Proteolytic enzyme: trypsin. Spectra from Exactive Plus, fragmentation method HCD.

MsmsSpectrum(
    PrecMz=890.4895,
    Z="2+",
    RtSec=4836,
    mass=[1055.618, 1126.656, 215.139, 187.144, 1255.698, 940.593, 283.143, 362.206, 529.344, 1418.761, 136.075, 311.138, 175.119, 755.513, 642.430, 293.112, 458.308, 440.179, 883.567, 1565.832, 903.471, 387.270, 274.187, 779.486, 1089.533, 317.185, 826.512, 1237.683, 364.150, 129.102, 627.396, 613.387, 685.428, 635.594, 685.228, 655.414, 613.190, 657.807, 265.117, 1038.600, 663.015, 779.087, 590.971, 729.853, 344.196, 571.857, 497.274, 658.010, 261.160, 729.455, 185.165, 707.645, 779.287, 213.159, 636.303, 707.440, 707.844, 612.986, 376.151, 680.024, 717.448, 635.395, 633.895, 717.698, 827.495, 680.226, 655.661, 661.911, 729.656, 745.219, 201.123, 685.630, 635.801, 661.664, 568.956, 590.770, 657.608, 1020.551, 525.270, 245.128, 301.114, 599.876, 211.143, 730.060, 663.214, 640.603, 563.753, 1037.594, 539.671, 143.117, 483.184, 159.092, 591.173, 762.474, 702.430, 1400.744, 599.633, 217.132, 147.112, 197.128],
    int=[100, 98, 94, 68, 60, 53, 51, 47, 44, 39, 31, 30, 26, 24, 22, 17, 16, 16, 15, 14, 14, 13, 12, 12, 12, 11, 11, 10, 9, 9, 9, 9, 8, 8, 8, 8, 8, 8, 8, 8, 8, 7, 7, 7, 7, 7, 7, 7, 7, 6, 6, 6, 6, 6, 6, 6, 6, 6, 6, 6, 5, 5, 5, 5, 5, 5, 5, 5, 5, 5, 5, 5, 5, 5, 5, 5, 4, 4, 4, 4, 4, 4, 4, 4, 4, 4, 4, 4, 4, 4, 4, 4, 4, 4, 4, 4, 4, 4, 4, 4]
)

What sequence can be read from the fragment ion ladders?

The neutral mass is 1778.964 Da for the 2+ precursor at m/z 890.4895.

y ladder (C-terminus first), start = water + proton (19.018):
y1 175.119: +156.101 = R
y2 274.187: +99.068 = V
y3 387.270: +113.083 = L/I
y4 458.308: +71.038 = A
y5 529.344: +71.036 = A
y6 642.430: +113.086 = L/I
y7 755.513: +113.083 = L/I
y8 883.567: +128.054 = Q
y9 940.593: +57.026 = G
y10 1055.618: +115.025 = D
y11 1126.656: +71.038 = A
y12 1255.698: +129.042 = E
y13 1418.761: +163.063 = Y
y14 1565.832: +147.071 = F
Final y -> MH+: 214.14 = a gap consistent with L/I + T

Take a proton (1.007) as the start and read the b series from the N-terminus:
b2 215.139: +214.132 = a gap consistent with L/I + T
b3 362.206: +147.067 = F
b4 525.270: +163.064 = Y

Sequence with mass gaps: <214.132>FYEADGQLLAALVR. Any L could be I.

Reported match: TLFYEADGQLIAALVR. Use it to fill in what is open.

TL weighs 214.132, for the gap of 214.132.
The whole peptide comes to 1778.957 Da, against 1778.964 measured.

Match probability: 99%
Fragment assignments:
ion	m/z
y1	175.119
y2	274.187
y3	387.270
y4	458.308
y5	529.344
y6	642.430
y7	755.513
y8	883.567
y9	940.593
y10	1055.618
y11	1126.656
y12	1255.698
y13	1418.761
y14	1565.832
b2	215.139
b3	362.206
b4	525.270
y10-NH3	1038.600
y12-H2O	1237.683
y13-H2O	1400.744
b2-H2O	197.128
b3-H2O	344.196
b5-H2O	636.303
a2	187.144
a4	497.274
internal LV-CO	185.165
internal LV	213.159
internal LF	261.160
internal YE-CO	265.117
internal FY-CO	283.143
internal YE	293.112
internal DGQ	301.114
internal FY	311.138
internal YEA	364.150
internal FYE	440.179
imm. Y	136.075